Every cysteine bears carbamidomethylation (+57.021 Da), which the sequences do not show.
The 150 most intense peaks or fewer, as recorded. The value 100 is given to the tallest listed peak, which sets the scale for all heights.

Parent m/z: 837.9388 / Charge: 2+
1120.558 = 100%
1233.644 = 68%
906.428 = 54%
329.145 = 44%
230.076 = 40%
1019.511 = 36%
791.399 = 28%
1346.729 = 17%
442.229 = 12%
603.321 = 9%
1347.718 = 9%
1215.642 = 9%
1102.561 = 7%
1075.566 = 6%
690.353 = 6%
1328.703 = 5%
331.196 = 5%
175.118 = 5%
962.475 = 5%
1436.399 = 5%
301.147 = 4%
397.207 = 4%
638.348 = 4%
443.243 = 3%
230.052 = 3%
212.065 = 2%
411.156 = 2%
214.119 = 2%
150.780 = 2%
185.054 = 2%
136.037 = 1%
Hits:
1. DNVLLTIDTSGSGLNR (prob. 0.99)
Calculated monoisotopic mass: 1673.8584 Da
Precursor error: +2.8 ppm
Share of listed intensity explained: 88%
Annotation: y1 175.118, y6 603.321, y7 690.353, y8 791.399, y9 906.428, y10 1019.511, y11 1120.558, y12 1233.644, y13 1346.729, b2 230.076, b3 329.145, b4 442.229, y12-H2O 1215.642, b2-H2O 212.065, b6-H2O 638.348, a3 301.147, internal-NV 214.119

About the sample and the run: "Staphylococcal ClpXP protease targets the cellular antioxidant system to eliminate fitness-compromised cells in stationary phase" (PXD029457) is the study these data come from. Sample organism: Staphylococcus aureus. Digestion enzyme: trypsin. The spectra were recorded on Orbitrap Fusion Lumos.